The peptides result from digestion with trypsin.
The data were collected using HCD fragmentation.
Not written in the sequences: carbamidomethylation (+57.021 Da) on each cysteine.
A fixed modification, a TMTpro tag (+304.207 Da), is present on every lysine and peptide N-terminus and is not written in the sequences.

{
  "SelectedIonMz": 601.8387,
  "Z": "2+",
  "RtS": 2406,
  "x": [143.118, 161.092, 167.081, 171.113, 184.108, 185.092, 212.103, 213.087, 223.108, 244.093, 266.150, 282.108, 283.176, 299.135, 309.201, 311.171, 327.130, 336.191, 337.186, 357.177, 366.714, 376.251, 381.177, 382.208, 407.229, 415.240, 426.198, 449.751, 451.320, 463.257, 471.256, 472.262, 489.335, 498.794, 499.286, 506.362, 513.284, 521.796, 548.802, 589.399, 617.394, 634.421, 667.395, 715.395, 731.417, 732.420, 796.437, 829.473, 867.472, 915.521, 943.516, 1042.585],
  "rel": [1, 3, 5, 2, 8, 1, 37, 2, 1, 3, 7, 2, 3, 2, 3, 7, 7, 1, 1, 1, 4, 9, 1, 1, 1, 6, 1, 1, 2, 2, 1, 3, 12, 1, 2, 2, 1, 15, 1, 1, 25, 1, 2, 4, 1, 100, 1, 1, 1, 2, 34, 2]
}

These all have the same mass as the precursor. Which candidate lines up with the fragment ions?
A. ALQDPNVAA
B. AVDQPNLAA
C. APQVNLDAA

Option A: ALQDPNVAA.

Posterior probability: 99%
Assignments: 161.092 [y2], 471.256 [y5], 376.251 [b1], 489.335 [b2], 617.394 [b3], 732.420 [b4], 829.473 [b5], 943.516 [b6], 1042.585 [b7], 357.177 [y4-NH3], 715.395 [b4-NH3], 589.399 [a3], 915.521 [a6], 143.118 [internal VA-CO], 171.113 [internal VA], 184.108 [internal PN-CO], 185.092 [internal DP-CO], 212.103 [internal PN], 213.087 [internal DP], 244.093 [internal QD], 311.171 [internal PNV], 327.130 [internal DPN], 382.208 [internal PNVA], 426.198 [internal DPNV]